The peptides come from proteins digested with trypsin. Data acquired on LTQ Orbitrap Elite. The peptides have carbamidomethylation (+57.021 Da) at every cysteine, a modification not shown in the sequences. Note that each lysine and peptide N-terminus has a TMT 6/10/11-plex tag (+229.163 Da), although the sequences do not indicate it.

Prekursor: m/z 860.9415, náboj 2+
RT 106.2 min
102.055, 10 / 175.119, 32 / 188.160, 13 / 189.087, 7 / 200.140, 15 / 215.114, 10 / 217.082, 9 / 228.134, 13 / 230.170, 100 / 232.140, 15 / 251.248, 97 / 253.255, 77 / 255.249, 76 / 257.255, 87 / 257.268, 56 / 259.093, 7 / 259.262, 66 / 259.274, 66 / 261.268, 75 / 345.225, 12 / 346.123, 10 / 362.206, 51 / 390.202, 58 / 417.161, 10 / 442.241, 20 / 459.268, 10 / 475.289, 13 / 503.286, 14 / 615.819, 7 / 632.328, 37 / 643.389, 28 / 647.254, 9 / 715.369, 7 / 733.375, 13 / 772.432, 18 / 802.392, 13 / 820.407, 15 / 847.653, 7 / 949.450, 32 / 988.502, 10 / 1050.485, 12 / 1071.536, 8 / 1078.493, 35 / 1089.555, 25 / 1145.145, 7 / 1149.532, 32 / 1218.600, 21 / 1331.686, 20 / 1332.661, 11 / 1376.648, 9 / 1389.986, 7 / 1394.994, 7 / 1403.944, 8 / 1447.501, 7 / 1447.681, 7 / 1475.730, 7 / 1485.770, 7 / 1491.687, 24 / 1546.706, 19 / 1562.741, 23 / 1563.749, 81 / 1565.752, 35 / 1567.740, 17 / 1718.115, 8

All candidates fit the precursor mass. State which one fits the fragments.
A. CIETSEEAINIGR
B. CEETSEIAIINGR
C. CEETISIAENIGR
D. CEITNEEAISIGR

A, CIETSEEAINIGR.

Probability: 0.99
Explained peaks:
y1	175.119
y2	232.140
y3	345.225
y4	459.268
y6	643.389
y7	772.432
y9	988.502
y10	1089.555
y11	1218.600
y12	1331.686
b1	390.202
b2	503.286
b3	632.328
b4	733.375
b5	820.407
b6	949.450
b7	1078.493
b8	1149.532
b10	1376.648
y2-NH3	215.114
y4-NH3	442.241
y10-H2O	1071.536
b4-H2O	715.369
b5-H2O	802.392
a1	362.206
a2	475.289
internal SEE	346.123
internal SEEA	417.161
E immonium	102.055
intact tag	230.170